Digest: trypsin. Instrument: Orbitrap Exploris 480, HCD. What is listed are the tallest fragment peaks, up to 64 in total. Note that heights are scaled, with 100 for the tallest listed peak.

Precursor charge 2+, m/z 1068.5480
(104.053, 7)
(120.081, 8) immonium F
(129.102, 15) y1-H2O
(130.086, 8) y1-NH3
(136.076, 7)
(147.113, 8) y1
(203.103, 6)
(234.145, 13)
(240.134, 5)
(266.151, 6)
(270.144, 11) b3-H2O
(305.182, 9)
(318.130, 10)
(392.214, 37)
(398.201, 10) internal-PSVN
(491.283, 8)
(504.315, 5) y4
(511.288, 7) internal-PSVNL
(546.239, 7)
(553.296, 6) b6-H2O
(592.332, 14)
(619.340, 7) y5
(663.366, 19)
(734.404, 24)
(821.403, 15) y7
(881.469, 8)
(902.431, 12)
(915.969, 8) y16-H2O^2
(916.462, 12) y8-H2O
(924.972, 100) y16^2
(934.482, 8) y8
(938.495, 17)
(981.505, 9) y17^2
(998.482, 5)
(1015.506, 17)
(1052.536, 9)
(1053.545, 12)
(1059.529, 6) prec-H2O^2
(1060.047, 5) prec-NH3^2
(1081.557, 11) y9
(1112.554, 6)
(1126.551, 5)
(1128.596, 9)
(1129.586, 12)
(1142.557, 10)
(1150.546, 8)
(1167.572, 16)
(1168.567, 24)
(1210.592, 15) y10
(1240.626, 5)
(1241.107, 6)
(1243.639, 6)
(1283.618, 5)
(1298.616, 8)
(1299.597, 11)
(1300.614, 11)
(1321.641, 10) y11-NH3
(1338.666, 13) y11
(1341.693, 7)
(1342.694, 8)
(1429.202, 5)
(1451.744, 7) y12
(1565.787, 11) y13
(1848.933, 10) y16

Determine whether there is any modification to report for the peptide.
No, nothing to report.

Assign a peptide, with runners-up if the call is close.
  SSIPSVNLQEFLSDDKTQK | high

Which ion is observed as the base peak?
Peak at m/z 924.972, assigned y16^2: the last 16 residues (PSVNLQEFLSDDKTQK), charge 2+.

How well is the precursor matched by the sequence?
Theoretical m/z = 1068.5446, thus error = +3.2 ppm.